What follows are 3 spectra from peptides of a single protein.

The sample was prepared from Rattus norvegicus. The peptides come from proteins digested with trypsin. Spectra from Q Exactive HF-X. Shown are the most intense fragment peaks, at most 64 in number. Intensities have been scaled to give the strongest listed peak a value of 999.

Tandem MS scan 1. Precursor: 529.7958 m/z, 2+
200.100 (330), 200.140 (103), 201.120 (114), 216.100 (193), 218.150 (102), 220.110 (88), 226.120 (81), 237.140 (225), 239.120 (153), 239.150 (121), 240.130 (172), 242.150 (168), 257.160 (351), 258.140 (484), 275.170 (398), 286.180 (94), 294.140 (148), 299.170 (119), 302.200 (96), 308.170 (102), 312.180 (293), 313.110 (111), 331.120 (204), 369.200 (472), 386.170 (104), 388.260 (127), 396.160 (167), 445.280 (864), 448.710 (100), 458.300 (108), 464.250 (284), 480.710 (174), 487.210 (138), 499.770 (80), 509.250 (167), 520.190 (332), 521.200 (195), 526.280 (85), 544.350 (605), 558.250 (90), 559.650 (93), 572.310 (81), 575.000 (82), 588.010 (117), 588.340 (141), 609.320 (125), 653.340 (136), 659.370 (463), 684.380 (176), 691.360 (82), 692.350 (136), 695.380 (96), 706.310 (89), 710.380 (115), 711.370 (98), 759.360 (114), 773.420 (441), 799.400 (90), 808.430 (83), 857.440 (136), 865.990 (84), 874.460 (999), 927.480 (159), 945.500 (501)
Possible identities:
- IATNDVGIQK - confident
Fragment matches:
| m/z | ion |
|---|---|
| 874.460 | y8 |
| 445.280 | y4 |
| 544.350 | y5 |
| 945.500 | y9 |
| 258.140 | y2-NH3 |
| 659.370 | y6 |
| 773.420 | y7 |
| 275.170 | y2 |
| 257.160 | y2-H2O |
| 464.250 | y9-H2O^2+ |
| 216.100 | int. TN |
| 242.150 | int. IQ |
| 927.480 | y9-H2O |
| 653.340 | b7-H2O |
| 857.440 | y8-NH3 |
| 388.260 | y3 |
| 386.170 | int. NDVG |
| 286.180 | b3 |

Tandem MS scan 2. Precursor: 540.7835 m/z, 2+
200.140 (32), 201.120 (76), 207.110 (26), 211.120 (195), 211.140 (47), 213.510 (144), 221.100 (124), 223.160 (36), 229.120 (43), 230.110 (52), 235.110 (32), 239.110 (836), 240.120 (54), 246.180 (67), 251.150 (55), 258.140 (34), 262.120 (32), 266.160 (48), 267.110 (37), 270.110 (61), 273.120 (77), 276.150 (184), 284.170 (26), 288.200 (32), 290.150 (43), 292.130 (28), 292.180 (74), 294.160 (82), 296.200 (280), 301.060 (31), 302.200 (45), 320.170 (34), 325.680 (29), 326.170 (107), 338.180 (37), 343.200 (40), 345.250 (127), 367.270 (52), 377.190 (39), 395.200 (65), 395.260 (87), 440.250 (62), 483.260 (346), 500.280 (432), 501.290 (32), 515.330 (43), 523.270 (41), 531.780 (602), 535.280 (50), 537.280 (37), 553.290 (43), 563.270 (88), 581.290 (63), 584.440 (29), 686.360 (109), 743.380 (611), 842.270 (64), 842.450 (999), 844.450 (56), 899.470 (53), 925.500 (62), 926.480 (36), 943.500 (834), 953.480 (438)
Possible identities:
- HTVGWPLDR - confident
Fragment matches:
| m/z | ion |
|---|---|
| 842.450 | y7 |
| 239.110 | b2 |
| 943.500 | y8 |
| 743.380 | y6 |
| 531.780 | parent-H2O^2+ |
| 500.280 | y4 |
| 483.260 | y4-NH3 |
| 211.120 | a2 |
| 221.100 | b2-H2O |
| 686.360 | y5 |
| 326.170 | int. PLD |
| 563.270 | b5-H2O |
| 273.120 | y2-NH3 |
| 395.200 | b4 |
| 581.290 | b5 |
| 925.500 | y8-H2O |
| 553.290 | a5 |
| 290.150 | y2 |
| 377.190 | b4-H2O |
| 338.180 | b3 |
| 926.480 | y8-NH3 |
| 320.170 | b3-H2O |

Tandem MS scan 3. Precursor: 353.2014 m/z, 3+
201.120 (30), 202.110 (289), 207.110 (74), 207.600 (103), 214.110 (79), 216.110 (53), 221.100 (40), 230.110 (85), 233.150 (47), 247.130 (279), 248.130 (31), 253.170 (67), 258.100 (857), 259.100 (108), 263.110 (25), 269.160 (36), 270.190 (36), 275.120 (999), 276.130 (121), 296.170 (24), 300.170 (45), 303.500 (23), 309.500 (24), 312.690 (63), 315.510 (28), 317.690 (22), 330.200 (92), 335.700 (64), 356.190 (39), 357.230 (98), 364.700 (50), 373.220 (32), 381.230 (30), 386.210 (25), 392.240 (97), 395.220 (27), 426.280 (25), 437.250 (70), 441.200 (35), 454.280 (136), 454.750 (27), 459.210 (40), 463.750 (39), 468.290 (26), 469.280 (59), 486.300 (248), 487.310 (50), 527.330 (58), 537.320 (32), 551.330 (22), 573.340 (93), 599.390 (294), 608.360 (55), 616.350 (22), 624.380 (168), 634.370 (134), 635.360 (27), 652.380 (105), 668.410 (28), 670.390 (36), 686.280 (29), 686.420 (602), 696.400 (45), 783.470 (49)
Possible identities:
- HHPSIRPTL - confident
Fragment matches:
| m/z | ion |
|---|---|
| 275.120 | b2 |
| 686.420 | y6 |
| 599.390 | y5 |
| 247.130 | a2 |
| 486.300 | y4 |
| 454.280 | int. PSIR |
| 652.380 | int. PSIRPT |
| 392.240 | y7^2+ |
| 330.200 | y3 |
| 230.110 | b4^2+ |
| 469.280 | y4-NH3 |
| 364.700 | b6^2+ |
| 783.470 | y7 |
| 233.150 | y2 |
| 221.100 | b4-H2O^2+ |
| 459.210 | b4 |
| 463.750 | b8^2+ |
| 356.190 | b6-NH3^2+ |
| 270.190 | int. IR |
| 441.200 | b4-H2O |
| 668.410 | y6-H2O |
| 454.750 | b8-H2O^2+ |
| 468.290 | y4-H2O |
| 551.330 | int. PSIRP |

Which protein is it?
Electron transfer flavoprotein-ubiquinone oxidoreductase, mitochondrial (Etfdh, Q6UPE1).

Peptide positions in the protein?
IATNDVGIQK (213-222), HTVGWPLDR (292-300), HHPSIRPTL (344-352).

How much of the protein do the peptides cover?
That is 28 of 616 residues, so 5%.